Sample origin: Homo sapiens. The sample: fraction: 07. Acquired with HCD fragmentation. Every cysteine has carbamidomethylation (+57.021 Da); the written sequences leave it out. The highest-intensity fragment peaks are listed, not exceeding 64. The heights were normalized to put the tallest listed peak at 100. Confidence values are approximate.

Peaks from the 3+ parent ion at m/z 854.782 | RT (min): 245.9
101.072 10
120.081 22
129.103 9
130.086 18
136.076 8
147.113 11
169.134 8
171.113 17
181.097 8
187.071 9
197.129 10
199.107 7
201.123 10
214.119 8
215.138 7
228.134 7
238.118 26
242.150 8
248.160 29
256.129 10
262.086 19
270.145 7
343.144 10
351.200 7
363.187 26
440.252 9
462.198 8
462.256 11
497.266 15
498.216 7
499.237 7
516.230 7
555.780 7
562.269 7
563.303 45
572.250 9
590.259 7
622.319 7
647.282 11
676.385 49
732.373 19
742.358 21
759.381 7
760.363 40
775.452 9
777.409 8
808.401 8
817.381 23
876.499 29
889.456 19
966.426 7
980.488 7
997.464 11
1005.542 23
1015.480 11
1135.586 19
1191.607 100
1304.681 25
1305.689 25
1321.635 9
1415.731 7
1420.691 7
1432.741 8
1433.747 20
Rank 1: (ac)-GGHGLGAGIGPTIQIGEETVITVDTK
Match confidence: 0.90
Molecular formula: C111H184N30O39
Matched intensity: 50%
Bonds covered: 12 of 25
From protein: Filamin-A (FLNA, P21333)
Residues: 1652-1677
Protein's organism: Homo sapiens
Residues whose order the peaks leave open: G1-I13, G16-E17
Fragment annotation: y1 147.113; y2 248.160; y3 363.187; y4 462.256; y5 563.303; y6 676.385; y7 775.452; y8 876.499; y9 1005.542; y11 1191.607; y12 1304.681; y13 1432.741; y1-H2O 129.103; y1-NH3 130.086; y13-NH3 1415.731; int(GLG) 228.134; int(GPT-H2O) 238.118; int(LGA) 242.150; int(GPT) 256.129; int(PTIQ) 440.252; immonium Q 101.072; y12 iso1 1305.689